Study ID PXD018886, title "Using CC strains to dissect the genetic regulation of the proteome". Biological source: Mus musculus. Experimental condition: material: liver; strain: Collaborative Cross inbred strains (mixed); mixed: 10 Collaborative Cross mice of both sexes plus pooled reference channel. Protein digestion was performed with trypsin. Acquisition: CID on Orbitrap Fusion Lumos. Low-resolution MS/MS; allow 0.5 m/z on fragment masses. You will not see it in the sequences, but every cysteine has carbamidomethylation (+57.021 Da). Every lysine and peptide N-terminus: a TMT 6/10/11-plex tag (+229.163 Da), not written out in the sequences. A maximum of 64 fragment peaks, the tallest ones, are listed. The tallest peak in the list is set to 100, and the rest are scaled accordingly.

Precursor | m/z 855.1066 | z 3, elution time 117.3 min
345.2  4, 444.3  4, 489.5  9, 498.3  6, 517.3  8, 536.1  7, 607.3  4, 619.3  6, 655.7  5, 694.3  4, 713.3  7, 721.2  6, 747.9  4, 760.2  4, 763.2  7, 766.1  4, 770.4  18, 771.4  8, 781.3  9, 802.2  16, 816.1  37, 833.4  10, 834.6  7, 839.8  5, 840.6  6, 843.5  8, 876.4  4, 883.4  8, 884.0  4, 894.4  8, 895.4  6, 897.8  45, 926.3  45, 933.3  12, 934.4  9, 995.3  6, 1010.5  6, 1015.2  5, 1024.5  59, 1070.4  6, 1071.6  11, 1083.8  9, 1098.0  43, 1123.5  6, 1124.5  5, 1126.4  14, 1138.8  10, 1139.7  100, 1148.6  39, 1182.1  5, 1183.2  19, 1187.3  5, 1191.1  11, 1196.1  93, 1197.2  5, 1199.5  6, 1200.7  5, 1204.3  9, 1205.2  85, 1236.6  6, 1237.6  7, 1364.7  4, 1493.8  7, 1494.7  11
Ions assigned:
ion	m/z
y4	517.3
y6	713.3
y7	770.4
y8	933.3
y9	1070.4
y10	1199.5
b1	345.2
b2	444.3
b3	607.3
b4	694.3
b5	781.3
b6	894.4
b7	995.3
b8	1123.5
b9	1236.6
b10	1364.7
b11	1493.8
b12²⁺	816.1
b13²⁺	897.8
b14²⁺	926.3
b16²⁺	1024.5
b17²⁺	1098.0
b19²⁺	1204.3
b6-H2O	876.4
b19-NH3²⁺ or b19-H2O²⁺	1196.1
y7+i	771.4
b6+i	895.4
y8+i	934.4
b8+i	1124.5
y10+i	1200.7
Proposed sequence: DVYSSITQLQEHYGPVFTIH
Estimated confidence: near certain
Modified residues: only the fixed ones
Molecular formula: C115[13C]4H176N27[15N]O35
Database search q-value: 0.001
Cleavage: one end was not made by the enzyme